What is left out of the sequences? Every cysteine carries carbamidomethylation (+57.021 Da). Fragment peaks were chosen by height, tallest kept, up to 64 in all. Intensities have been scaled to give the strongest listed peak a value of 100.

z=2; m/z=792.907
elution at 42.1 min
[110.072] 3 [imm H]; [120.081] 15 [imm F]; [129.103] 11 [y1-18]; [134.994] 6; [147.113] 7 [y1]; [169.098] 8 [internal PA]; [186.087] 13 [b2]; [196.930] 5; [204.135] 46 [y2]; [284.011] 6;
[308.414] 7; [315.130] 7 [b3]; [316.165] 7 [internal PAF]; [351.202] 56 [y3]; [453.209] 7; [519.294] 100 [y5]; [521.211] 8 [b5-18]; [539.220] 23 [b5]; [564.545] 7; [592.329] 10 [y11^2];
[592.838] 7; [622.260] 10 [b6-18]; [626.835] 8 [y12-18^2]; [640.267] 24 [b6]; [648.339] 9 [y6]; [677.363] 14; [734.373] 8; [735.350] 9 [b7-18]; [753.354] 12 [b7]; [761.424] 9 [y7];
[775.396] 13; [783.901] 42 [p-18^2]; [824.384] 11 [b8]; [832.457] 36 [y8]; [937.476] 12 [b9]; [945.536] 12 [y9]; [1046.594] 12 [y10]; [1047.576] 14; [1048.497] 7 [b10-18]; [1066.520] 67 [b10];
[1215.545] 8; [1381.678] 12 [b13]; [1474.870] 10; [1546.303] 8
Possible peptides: {"GQESHTLALEPAFGK": "99%"}
PTMs: none; Molecular formula: C70H109N19O23; Theoretical neutral mass: 1583.7944 Da; Bonds covered: 12 of 14; Protein match: T-complex protein 10A homolog 1 (TCP10L, Q8TDR4); Location: 114-128; Precursor neutral mass: 1583.799 Da

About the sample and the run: The biological source of the sample is Homo sapiens. Frag. method: HCD.